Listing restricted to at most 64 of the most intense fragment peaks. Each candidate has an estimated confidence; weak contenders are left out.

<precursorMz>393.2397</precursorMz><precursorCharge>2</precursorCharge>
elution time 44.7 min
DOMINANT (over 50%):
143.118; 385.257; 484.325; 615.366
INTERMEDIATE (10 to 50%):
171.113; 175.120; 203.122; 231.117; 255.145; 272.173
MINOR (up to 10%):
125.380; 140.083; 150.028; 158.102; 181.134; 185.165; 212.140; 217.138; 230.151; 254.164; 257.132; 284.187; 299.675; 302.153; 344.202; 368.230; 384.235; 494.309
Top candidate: GLMVIPR
ID confidence: 99%
Molecular formula: C35H64N10O8S | Monoisotopic mass: 784.4629 Da | Error: +2.4 ppm | Matched intensity: 94% | Bonds covered: 5 of 6 | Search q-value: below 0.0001 | Protein: Dihydrodipicolinate synthase family protein (BruAb2_0940, F8WJU9) | Precursor neutral mass: 784.465 Da | Stretches of unproven order: G1-L2
Peak labels:
a2: 143.118
b2: 171.113
y1: 175.120
int(MV-CO): 203.122
int(MV): 231.117
y2-H2O: 254.164
y2-NH3: 255.145
y2: 272.173
y5-NH3^2: 299.675
b3: 302.153
int(LMV): 344.202
y3-NH3: 368.230
parent-H2O^2: 384.235
y3: 385.257
y4: 484.325
y5: 615.366

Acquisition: Sample species: Brucella abortus. The sample: strain: 104-M; material: cells. Peptides were generated by digestion with trypsin. Tandem mass spectra were obtained on Q Exactive.